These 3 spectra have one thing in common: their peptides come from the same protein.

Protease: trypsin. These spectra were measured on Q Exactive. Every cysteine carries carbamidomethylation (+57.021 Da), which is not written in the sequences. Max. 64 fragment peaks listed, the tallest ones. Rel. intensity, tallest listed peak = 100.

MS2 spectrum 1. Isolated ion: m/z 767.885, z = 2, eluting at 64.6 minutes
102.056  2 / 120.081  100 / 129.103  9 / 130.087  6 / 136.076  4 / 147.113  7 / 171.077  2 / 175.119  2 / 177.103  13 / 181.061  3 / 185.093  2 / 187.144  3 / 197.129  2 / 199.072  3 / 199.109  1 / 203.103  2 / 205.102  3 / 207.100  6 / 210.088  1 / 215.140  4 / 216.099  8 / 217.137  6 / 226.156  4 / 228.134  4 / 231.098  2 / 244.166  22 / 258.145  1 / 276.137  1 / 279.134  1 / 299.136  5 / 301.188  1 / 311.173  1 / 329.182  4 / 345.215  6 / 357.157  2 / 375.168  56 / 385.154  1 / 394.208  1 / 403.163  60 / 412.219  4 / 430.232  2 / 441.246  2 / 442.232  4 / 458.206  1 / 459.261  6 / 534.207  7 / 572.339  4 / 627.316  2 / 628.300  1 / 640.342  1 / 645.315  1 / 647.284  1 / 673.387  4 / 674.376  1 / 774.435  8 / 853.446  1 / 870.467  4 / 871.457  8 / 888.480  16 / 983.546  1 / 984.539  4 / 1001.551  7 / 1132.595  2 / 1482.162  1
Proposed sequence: (-17.03)-QSGFMLNTTLNTPK
Confidence: 99%
Alternatives: nothing close
Assignments:
- imm F, 120.081
- y1-H2O, 129.103
- y1-NH3, 130.087
- y1, 147.113
- a2, 171.077
- b2-H2O, 181.061
- int(TT-H2O), 185.093
- int(TL-CO), 187.144
- int(TL-H2O), 197.129
- b2, 199.072
- int(TP), 199.109
- int(TT), 203.103
- int(TL), 215.140
- int(NT), 216.099
- y2-H2O, 226.156
- int(LN), 228.134
- y2, 244.166
- int(LNT-H2O), 311.173
- int(LNT), 329.182
- y3, 345.215
- a4, 375.168
- b4-H2O, 385.154
- b4, 403.163
- int(LNTT), 430.232
- y4-H2O, 441.246
- y4-NH3, 442.232
- y4, 459.261
- b5, 534.207
- y5, 572.339
- y11^2, 640.342
- b6, 647.284
- y6, 673.387
- y7, 774.435
- y8-H2O, 870.467
- y8-NH3, 871.457
- y8, 888.480
- y9-H2O, 983.546
- y9-NH3, 984.539
- y9, 1001.551
- y10, 1132.595

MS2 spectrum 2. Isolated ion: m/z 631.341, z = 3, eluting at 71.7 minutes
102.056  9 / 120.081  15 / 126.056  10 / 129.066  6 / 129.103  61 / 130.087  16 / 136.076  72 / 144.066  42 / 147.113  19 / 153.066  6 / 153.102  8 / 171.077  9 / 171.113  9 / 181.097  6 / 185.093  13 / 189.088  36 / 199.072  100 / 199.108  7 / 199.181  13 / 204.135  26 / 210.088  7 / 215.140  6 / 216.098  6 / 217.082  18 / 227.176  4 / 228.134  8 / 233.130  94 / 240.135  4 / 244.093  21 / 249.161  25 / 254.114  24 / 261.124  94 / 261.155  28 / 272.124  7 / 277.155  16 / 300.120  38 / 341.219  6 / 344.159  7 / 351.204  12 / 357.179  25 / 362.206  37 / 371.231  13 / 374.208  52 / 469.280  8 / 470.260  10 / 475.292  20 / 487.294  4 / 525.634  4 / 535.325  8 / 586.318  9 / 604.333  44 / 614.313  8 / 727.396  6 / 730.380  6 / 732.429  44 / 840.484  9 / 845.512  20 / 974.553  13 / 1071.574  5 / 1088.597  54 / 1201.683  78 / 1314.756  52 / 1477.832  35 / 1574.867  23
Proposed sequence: DTTPYLLNEIKEITGGK
Confidence: 99%
Alternatives: nothing close
Assignments:
- imm E, 102.056
- y1-H2O, 129.103
- y1-NH3, 130.087
- imm Y, 136.076
- y1, 147.113
- int(TP-CO), 171.113
- int(TP-H2O), 181.097
- a2, 189.088
- b2-H2O, 199.072
- int(TP), 199.108
- int(LL-CO), 199.181
- y2, 204.135
- int(IT), 215.140
- int(TGG), 216.098
- b2, 217.082
- int(LL), 227.176
- int(LN), 228.134
- int(PY-CO), 233.130
- int(NE), 244.093
- int(YL-CO), 249.161
- int(PY), 261.124
- y3, 261.155
- int(YL), 277.155
- b3-H2O, 300.120
- int(LLN), 341.219
- int(LNE), 357.179
- y4, 362.206
- int(EIK), 371.231
- int(PYL), 374.208
- int(LLNE), 470.260
- y5, 475.292
- int(PYLL), 487.294
- y14^3, 525.634
- y6-H2O, 586.318
- y6, 604.333
- int(PYLLNE), 730.380
- y7, 732.429
- y8, 845.512
- y9, 974.553
- y10-NH3, 1071.574
- y10, 1088.597
- y11, 1201.683
- y12, 1314.756
- y13, 1477.832

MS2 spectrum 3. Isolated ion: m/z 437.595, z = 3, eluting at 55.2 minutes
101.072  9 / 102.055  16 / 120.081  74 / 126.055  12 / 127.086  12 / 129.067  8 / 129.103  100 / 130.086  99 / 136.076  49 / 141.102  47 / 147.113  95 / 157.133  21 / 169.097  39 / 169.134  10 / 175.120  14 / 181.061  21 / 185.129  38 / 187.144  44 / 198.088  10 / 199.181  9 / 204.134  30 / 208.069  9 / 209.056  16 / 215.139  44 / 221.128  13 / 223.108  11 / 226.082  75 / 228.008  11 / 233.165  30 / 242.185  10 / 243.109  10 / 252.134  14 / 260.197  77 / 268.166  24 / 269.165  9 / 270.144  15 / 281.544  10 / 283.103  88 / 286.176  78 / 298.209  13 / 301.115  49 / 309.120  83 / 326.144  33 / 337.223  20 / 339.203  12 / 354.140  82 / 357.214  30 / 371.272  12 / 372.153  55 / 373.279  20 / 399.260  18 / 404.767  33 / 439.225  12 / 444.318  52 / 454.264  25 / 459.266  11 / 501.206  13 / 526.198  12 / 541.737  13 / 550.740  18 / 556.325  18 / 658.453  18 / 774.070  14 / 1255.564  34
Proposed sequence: ENGAIPATIAIIK
Confidence: 99%
Alternatives: nothing close
Assignments:
- int(GA-CO), 101.072
- a1, 102.055
- int(GA), 129.067
- y1-H2O, 129.103
- y1-NH3, 130.086
- int(PA-CO), 141.102
- y1, 147.113
- int(AI-CO), 157.133
- int(PA), 169.097
- int(AI), 185.129
- y3^2, 187.144
- int(TI), 215.139
- b2-H2O, 226.082
- y2-H2O, 242.185
- int(NGA), 243.109
- int(PAT-H2O), 252.134
- y2, 260.197
- int(ATI-H2O), 268.166
- int(PAT), 270.144
- b3-H2O, 283.103
- int(ATI), 286.176
- b3, 301.115
- int(GAIP), 339.203
- b4-H2O, 354.140
- int(ATIA), 357.214
- b4, 372.153
- y3, 373.279
- int(TIAI), 399.260
- y8-H2O^2, 404.767
- y4, 444.318
- int(PATIA), 454.264
- y6, 658.453

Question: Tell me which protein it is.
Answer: Pseudouridine-5'-phosphate glycosidase (yeiN, A0A0B7GQT0, Treponema phagedenis).

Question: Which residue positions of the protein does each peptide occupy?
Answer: ENGAIPATIAIIK (54-66), QSGFMLNTTLNTPK (197-210), DTTPYLLNEIKEITGGK (265-281).

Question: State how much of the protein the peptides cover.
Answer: 44/307 residues (14%).